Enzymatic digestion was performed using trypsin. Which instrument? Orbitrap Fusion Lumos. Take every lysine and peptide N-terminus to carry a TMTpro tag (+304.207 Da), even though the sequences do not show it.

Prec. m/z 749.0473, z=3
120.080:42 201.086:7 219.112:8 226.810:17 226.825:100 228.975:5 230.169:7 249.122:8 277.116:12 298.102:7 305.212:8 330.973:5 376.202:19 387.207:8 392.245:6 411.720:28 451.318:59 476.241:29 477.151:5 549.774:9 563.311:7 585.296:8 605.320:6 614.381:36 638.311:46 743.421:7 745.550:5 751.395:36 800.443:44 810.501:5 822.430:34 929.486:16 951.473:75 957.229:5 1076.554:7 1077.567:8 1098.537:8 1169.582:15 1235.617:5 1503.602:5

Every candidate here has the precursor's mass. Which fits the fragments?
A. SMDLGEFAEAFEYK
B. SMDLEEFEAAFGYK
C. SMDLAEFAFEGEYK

SMDLAEFAFEGEYK, choice C.

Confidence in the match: 0.99
Matched peaks:
951.47 → b6
451.32 → y1
638.31 → b3
800.44 → y4
120.08 → imm(F)
751.40 → b4
614.38 → y2
822.43 → b5
929.49 → y5
1169.58 → b8
277.12 → internal EF
1077.57 → y6 iso1
1098.54 → b7
249.12 → internal EF-CO
219.11 → internal FA
305.21 → intact tag
201.09 → internal AE
743.42 → y3
1076.55 → y6
392.25 → b1